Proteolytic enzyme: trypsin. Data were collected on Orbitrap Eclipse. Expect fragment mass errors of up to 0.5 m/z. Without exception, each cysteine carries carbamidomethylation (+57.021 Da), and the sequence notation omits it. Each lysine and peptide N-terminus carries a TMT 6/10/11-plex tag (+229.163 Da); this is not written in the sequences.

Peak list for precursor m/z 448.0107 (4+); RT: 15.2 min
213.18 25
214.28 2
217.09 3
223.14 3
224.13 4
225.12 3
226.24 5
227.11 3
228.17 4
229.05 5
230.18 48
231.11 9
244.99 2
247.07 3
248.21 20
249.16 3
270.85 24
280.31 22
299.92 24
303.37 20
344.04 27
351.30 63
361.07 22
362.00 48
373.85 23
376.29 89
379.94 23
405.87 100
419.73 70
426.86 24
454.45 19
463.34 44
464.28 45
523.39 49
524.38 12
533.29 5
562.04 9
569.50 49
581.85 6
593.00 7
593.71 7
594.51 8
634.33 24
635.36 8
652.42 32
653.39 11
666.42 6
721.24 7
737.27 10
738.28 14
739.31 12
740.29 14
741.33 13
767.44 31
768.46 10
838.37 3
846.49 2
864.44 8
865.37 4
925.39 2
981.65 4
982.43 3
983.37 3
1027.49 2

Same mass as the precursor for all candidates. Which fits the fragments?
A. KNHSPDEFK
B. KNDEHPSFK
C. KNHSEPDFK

The answer is A, KNHSPDEFK. Matched b and y fragment ions: 14 for A, 5 for B and 10 for C.

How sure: 0.99
Fragment ions:
351.30 b2²⁺
376.29 y1
379.94 b6³⁺
419.73 b3²⁺
454.45 b4-H2O²⁺
463.34 b4²⁺
523.39 y2
524.38 y2 M+1
569.50 b6²⁺
593.00 y8-H2O²⁺
634.33 b7²⁺ or y3-H2O
652.42 y3
653.39 y3 M+1
767.44 y4
768.46 y4 M+1
838.37 b3
846.49 y5-H2O
864.44 y5
865.37 y5 M+1
925.39 b4